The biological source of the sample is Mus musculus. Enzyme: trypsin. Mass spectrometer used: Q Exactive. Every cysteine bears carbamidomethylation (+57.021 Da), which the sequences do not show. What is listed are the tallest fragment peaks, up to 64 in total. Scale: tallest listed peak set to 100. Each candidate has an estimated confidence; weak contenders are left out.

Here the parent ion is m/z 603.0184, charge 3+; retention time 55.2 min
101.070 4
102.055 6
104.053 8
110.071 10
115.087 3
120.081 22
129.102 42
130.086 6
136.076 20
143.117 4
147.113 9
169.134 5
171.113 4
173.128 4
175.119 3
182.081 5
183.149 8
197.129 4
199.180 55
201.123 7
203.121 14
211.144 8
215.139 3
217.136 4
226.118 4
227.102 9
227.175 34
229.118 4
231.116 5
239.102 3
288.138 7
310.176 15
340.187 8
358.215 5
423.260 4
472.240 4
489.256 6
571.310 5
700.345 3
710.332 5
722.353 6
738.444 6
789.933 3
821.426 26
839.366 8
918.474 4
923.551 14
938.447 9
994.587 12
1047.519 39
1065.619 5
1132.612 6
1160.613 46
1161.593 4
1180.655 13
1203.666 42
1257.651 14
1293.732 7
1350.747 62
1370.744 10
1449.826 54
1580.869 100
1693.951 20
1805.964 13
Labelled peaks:
104.05: M immonium
129.10: y1-18
130.09: y1-17
136.08: Y immonium
143.12: internal-GL-28
147.11: y1
171.11: internal-GL
197.13: internal-TI-18
199.18: a2
201.12: internal-LD-28
203.12: internal-MV-28
215.14: internal-TI
227.18: b2
229.12: internal-LD
231.12: internal-MV
288.14: internal-MVG
310.18: y2
358.22: b3
423.26: y3
738.44: y6
923.55: y8
994.59: y9
1065.62: y10
1180.66: y11
1293.73: y12
1449.83: y14
1580.87: y15
1693.95: y16
Assignment: ILMVGLDAAGKTTILYK - confident
Modifications: none
Calculated mass: 1806.0325 Da
Mass error: +0.5 ppm
Matched intensity: 53%
Bonds covered: 12 of 16
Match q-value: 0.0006
Measured neutral mass: 1806.033 Da